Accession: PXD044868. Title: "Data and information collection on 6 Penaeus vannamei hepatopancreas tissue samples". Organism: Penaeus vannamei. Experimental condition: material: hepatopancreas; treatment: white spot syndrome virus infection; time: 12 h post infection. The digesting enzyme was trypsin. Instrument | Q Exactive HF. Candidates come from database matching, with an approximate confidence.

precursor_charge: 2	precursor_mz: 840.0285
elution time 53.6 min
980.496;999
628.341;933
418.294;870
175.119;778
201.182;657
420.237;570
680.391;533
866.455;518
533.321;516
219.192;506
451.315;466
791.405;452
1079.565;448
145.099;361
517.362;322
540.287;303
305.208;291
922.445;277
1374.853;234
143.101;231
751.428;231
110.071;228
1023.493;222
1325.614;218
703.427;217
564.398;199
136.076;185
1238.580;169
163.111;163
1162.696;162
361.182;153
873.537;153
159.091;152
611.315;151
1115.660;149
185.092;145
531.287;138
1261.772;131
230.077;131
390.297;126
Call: [iTRAQ8plex]-LVGELGLELK[iTRAQ8plex] (confidence 99%)
Modifications: an iTRAQ 8-plex tag on the N-terminus and an iTRAQ 8-plex tag on K10; Elemental formula: C63[13C]14H135N17[15N]2O21; Matched intensity: 20%; Cleavages seen: 6 of 9; Protein: Persulfide dioxygenase ETHE1, mitochondrial (C7M84_005823, A0A3R7QRL1); Protein positions: 89-98; Neutral mass: 1678.042 Da; Order not fixed by the main ion series: G3-E4, L5-G6, L7-E8
Peak assignments:
ion	m/z
b1+	418.294
y1+	451.315
b2+	517.362
b4+	703.427
y2+	564.398
y8+	1162.696
b6+	873.537
b8+	1115.660
y9+	1261.772
a1+	390.297
Another precursor seems to contribute: [iTRAQ8plex]-DLFANNVLSGGTTMYPGIADR (3+), giving y1+ 175.119, y3+ 361.182, y5+ 531.287, b2+ 533.321, y6+ 628.341, b3+ 680.391, b4+ 751.428, y7+ 791.405, y8+ 922.445, y9+ 1023.493, y12+ 1238.580, y13+ 1325.614